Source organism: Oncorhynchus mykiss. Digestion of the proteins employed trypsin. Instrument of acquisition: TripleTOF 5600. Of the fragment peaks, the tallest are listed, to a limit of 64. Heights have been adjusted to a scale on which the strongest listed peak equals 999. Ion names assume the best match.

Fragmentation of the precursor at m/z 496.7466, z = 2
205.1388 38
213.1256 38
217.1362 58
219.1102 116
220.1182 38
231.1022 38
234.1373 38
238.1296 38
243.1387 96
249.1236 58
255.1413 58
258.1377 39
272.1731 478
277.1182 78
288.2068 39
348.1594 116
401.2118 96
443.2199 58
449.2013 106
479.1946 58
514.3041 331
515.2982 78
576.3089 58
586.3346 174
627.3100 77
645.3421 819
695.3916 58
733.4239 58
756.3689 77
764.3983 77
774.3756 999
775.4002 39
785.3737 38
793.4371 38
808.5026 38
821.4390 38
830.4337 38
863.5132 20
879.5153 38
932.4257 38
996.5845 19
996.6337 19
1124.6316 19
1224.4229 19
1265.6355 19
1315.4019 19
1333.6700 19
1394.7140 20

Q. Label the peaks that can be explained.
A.
219.1102,b(2)
249.1236,FE-28 internal
255.1413,y(2)-17
272.1731,y(2)
277.1182,FE internal
348.1594,b(3)
401.2118,y(3)
479.1946,b(4)
514.3041,y(4)
645.3421,y(5)
756.3689,y(6)-18
774.3756,y(6)

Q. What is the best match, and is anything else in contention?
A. AFEMLEPR 0.99

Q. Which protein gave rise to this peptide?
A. PDZ domain-containing protein (A0A8K9WU67), residues 212 to 219; number of other genes with the same peptide: 3.